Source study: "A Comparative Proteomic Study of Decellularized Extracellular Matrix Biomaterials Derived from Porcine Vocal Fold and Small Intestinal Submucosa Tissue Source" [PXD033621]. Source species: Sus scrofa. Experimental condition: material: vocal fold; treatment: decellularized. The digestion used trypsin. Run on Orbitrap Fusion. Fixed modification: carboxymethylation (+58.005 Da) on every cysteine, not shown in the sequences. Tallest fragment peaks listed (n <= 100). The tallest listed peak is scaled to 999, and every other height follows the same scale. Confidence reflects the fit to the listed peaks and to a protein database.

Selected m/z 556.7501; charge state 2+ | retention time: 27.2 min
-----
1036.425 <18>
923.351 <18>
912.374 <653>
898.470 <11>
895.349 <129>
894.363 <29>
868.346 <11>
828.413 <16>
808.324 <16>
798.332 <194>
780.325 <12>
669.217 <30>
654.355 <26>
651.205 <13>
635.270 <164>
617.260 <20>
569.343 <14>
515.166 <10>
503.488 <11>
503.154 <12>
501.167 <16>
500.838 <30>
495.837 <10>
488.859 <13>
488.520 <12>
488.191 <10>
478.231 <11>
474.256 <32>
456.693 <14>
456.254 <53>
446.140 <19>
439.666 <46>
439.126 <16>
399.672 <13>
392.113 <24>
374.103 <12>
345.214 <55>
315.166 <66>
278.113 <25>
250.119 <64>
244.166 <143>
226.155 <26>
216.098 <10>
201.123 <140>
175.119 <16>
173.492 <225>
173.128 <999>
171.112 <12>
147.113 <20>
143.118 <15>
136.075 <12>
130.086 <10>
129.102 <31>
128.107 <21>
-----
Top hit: SINYCETPK
Confidence: almost certain
PTMs: only the fixed ones
Mass error: +0.1 ppm
Cleavages seen: 7 of 8
Observed mass: 1111.486 Da
Order not shown by the fragments: S1-I2
Peak assignments: y1-H2O 129.102, y1-NH3 130.086, imm Y 136.075, y1 147.113, a2 173.128, b2 201.123, y2-H2O 226.155, y2 244.166, NY-CO internal 250.119, NY internal 278.113, b3 315.166, y3 345.214, CET-H2O internal 374.103, CET internal 392.113, y6++ 399.672, NYC internal 439.126, y7++ 456.693, y4 474.256, b4 478.231, y5-H2O 617.260, y5 635.270, y6-H2O 780.325, y6 798.332, y7-H2O 894.363, y7-NH3 895.349, y7 912.374